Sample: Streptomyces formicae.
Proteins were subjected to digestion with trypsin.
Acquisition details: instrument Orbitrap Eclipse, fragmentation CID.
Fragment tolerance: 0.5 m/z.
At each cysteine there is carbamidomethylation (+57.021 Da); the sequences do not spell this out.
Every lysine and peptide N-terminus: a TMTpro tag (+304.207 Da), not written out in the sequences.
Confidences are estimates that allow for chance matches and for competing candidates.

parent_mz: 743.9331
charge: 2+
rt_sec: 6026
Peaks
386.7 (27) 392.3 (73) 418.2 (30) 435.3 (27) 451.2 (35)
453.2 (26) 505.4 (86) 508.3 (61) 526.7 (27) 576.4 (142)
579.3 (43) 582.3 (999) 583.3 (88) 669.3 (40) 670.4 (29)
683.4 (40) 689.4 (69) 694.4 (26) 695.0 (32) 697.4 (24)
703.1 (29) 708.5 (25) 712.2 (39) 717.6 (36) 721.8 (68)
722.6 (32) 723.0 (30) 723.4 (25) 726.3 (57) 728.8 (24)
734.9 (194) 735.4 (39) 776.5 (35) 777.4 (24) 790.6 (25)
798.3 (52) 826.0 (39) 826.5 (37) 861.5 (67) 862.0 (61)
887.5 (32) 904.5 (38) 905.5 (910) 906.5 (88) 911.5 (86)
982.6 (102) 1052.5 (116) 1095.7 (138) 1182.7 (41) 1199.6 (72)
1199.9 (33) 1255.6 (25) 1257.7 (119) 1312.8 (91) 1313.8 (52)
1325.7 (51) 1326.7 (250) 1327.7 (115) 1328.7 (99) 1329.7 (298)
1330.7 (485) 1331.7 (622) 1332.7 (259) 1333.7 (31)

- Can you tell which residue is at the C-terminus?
  Arginine, written R.

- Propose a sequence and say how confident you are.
  - SLALTDFFLR (firm, 99%)

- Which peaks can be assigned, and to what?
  {"392.3": "b1", "418.2": "y3-NH3", "435.3": "y3", "505.4": "b2", "576.4": "b3", "582.3": "y4", "583.3": "y4 isotope", "689.4": "b4", "697.4": "y5", "734.9": "parent-H2O²⁺", "790.6": "b5", "887.5": "b6-H2O", "905.5": "b6", "906.5": "b6 isotope", "911.5": "y7", "982.6": "y8", "1052.5": "b7", "1095.7": "y9", "1199.6": "b8", "1312.8": "b9", "1313.8": "b9 isotope"}

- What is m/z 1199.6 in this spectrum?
  Ion b8 is the peak at m/z 1199.6: the first 8 residues (SLALTDFF), charge 1+.

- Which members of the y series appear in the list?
  y3, y4, y5, y7, y8 and y9.

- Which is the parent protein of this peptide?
  Kynureninase (kynU, A0A291QCQ2), residues 324 to 333.